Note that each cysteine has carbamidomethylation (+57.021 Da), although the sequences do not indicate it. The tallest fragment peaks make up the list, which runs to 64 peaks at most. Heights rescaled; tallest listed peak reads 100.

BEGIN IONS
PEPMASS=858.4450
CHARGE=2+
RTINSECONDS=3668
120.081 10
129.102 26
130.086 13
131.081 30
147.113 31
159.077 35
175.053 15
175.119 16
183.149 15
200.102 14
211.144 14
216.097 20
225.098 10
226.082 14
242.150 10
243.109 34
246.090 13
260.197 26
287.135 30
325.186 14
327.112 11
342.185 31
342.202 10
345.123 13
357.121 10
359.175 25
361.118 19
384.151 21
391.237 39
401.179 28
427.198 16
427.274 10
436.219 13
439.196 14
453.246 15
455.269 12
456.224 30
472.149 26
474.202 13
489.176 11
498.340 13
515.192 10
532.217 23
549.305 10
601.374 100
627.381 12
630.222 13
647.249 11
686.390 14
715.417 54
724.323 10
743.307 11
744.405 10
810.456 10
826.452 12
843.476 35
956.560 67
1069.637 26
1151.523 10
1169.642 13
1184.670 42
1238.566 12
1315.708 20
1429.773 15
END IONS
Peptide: SAQNMDILQNPLMIK (99%)
Precursor error: +0.5 ppm | Backbone bonds with an ion: 12 of 14 | Protein match: Alpha-N-acetylgalactosaminidase (NAGA, P17050) | Species: Homo sapiens | Measured neutral mass: 1714.875 Da | Residues whose order the peaks leave open: S1-A2, P11-L12
Marked peaks: y5+ (601.374); y8+ (956.560); y6+ (715.417); y10+ (1184.670); y3+ (391.237); y7+ (843.476); b2+ (159.077); internal QN (243.109); y1+ (147.113); internal PLM (342.185); b3+ (287.135); a2+ (131.081); internal NPLM (456.224); b4+ (401.179); y1-H2O+ (129.102); y9+ (1069.637); y2+ (260.197); b5+ (532.217); b4-NH3+ (384.151); y11+ (1315.708); internal NMD (361.118); internal LQNP (453.246); internal PL-CO (183.149); internal AQ (200.102); internal PL (211.144); internal NPL (325.186); b6-NH3+ (630.222); y1-NH3+ (130.086); internal NM (246.090); internal NMDI (474.202); internal PLMI (455.269); y7-NH3+ (826.452); internal QNMD (489.176); b7-NH3+ (743.307); b6+ (647.249); b5-NH3+ (515.192); internal DIL (342.202); internal LQ (242.150)

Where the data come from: Species sampled: Homo sapiens. Recorded for this sample: clinical group: histologically normal; time: adult; material: monocytes; extract: basic reversed-phase peptide fractionation; method: basic reversed-phase fractionation, LTQ Orbitrap Elite; fraction: 16. Acquired with HCD fragmentation.